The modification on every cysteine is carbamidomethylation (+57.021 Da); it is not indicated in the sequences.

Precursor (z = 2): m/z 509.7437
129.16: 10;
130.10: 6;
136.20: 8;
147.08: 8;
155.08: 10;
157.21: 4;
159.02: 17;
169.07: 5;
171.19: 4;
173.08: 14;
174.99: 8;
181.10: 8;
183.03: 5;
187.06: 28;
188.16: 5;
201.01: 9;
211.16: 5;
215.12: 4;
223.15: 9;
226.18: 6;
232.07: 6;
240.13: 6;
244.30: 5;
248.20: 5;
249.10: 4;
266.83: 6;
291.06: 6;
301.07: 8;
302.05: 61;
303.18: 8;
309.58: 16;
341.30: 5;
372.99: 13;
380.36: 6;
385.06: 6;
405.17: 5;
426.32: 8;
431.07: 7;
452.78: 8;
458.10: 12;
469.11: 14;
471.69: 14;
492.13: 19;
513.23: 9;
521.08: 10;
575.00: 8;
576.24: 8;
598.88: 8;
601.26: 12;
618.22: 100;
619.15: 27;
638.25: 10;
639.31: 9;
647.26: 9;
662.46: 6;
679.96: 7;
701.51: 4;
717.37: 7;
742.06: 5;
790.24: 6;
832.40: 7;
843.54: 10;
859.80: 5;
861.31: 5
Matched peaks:
* 159.02 = a2
* 169.07 = b2-H2O
* 174.99 = y1
* 187.06 = b2
* 302.05 = b3
* 309.58 = y6++
* 372.99 = a4
* 521.08 = y5
* 601.26 = y6-NH3
* 618.22 = y6
* 619.15 = y6 13C
* 638.25 = b7-H2O
* 717.37 = y7
* 832.40 = y8
Candidate peptides:
  DADVPGTSTR: 0.99
Calculated mass: 1017.4727 Da | Error: +0.1 ppm | Share of listed intensity explained: 47% | Protein match: PH-interacting protein (PHIP, Q8WWQ0) | Position in protein: 1289-1298 | Order not shown by the fragments: D1-A2, G6-T9

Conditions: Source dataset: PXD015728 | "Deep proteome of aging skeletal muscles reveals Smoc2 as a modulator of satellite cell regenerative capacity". Sample species: Homo sapiens. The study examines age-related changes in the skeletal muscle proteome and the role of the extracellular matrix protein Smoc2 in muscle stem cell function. Proteins were proteolysed with trypsin. MS instrument: Orbitrap Fusion Lumos. Expect fragment mass errors of up to 0.5 m/z.